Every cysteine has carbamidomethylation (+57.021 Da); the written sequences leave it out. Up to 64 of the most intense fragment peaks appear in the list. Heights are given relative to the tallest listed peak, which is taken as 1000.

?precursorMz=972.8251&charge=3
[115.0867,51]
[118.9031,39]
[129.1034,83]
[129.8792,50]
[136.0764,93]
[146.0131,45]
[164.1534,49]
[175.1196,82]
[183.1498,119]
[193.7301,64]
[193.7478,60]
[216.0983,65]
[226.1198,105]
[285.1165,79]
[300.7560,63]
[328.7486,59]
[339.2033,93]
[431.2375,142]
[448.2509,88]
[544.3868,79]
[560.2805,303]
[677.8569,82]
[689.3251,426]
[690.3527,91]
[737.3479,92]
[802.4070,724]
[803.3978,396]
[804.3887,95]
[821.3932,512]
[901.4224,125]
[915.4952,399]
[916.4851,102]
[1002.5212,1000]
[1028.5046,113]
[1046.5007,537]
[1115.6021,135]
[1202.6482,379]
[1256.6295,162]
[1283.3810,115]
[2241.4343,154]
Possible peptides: {"MPYGTGLTPQPIQNTNSLSILEEQQR via the M+1 peak": "70%", "MPYGTGLTPQPIQN(+0.98)TNSLSILEEQQR": "10%", "MPYGTGLTPQPIQ(+0.98)NTNSLSILEEQQR": "5%"}
Protein: TATA-box-binding protein (TBP, P20226)
Protein positions: 32-57
Labelled peaks for the leading candidate: 136.0764 Imm-Y, 175.1196 y1+, 216.0983 NT internal, 226.1198 PQ internal, 339.2033 QPI internal, 431.2375 y3+, 560.2805 y4+, 689.3251 y5+, 802.4070 y6+, 821.3932 b8+, 915.4952 y7+, 1002.5212 y8+, 1028.5046 b10-H2O+, 1046.5007 b10+, 1115.6021 y9+, 1202.6482 y10+, 1256.6295 b12+

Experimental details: The sample derives from Homo sapiens. For these spectra the fragmentation method was HCD.